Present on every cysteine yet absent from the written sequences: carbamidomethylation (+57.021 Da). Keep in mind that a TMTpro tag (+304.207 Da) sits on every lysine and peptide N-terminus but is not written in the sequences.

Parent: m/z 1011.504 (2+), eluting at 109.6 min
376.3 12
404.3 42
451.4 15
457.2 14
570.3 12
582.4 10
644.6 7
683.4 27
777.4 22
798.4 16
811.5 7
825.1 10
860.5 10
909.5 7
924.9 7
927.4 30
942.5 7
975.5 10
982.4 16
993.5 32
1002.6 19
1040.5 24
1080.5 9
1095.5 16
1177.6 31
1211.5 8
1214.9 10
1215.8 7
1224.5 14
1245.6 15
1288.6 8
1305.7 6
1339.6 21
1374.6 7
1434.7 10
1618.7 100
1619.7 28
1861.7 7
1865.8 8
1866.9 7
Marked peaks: 376.3: a1; 404.3: b1; 777.4: y6; 811.5: b4; 942.5: b5; 975.5: y8-H2O; 993.5: y8; 1002.6: p-H2O++; 1080.5: y9; 1211.5: y10; 1245.6: b8; 1374.6: y11; 1618.7: y13; 1619.7: y13 isotope
Plausible peptides:
- VPFYMSTDCESILR - fairly high, 90%
Formula: C83[13C]7H141N19[15N]2O27S2
Calculated mass: 2020.9923 Da
Matched intensity: 47%
Backbone bonds with an ion: 6 of 13
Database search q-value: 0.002
Protein match: MAP/microtubule affinity-regulating kinase 4 (Mark4, D4A6T9)
Protein positions: 275-288
Taxon: Rattus norvegicus
Order not fixed by the main ion series: P2-F3, T7-D8, C9-R14

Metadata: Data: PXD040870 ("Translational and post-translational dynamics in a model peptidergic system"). The sample is from Rattus norvegicus. The proteins underwent trypsin digestion. Recorded with CID fragmentation (instrument: Orbitrap Fusion Lumos). Expect fragment mass errors of up to 0.5 m/z.